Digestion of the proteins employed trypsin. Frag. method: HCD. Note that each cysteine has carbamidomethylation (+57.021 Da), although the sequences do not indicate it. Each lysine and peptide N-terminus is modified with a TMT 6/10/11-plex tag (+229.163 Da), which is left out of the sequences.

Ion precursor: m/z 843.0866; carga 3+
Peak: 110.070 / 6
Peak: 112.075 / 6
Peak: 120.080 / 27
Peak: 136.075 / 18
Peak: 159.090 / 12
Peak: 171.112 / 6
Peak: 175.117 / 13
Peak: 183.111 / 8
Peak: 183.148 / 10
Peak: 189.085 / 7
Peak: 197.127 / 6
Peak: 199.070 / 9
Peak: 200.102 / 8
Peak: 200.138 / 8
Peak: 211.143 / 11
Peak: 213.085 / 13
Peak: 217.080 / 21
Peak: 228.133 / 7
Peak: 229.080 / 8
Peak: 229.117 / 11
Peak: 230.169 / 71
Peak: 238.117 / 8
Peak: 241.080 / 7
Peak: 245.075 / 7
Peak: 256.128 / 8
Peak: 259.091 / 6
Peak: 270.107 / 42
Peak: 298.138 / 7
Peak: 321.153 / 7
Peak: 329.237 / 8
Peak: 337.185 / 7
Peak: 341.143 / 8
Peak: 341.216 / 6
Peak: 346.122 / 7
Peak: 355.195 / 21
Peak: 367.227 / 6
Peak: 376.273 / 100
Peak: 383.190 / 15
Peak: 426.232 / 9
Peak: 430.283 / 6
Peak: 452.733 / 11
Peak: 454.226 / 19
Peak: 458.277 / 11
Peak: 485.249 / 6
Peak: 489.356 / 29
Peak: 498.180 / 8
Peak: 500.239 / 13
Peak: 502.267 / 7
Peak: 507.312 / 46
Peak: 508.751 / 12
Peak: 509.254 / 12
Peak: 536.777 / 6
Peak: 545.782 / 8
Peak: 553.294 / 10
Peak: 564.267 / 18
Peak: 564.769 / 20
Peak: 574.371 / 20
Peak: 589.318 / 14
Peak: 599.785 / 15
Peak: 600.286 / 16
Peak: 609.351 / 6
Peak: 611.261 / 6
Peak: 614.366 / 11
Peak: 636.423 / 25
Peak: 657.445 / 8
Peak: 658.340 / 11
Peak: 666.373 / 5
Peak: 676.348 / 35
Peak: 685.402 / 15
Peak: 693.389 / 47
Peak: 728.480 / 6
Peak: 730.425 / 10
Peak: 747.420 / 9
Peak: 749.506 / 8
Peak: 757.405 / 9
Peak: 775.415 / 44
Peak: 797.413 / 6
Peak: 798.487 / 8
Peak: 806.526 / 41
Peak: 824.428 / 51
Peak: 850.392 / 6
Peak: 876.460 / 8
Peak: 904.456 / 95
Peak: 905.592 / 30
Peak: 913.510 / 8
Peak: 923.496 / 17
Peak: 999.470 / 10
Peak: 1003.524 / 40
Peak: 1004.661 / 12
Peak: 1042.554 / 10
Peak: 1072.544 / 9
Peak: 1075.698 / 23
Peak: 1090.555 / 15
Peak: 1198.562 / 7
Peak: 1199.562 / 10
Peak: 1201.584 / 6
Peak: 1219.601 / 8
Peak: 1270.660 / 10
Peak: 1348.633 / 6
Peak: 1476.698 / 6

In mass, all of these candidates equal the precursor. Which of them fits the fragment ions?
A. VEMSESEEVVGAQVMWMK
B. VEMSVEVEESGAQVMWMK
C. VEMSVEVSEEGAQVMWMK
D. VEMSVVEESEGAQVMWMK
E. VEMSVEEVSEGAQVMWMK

Answer: C
Counting the matched b and y ions gives 11 for A, 14 for B, 16 for C, 14 for D and 14 for E.

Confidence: firm, 99%
Identified fragments: 376.273 y1; 507.312 y2; 693.389 y3; 824.428 y4; 923.496 y5; 329.237 b1; 458.277 b2; 589.318 b3; 676.348 b4; 775.415 b5; 904.456 b6; 1003.524 b7; 1090.555 b8; 1219.601 b9; 1348.633 b10; 1476.698 b12; 658.340 b4-H2O; 757.405 b5-H2O; 1072.544 b8-H2O; 1201.584 b9-H2O; 430.283 a2; 747.420 a5; 876.460 a6; 346.122 int(SEE); 159.090 W immonium; 230.169 intact tag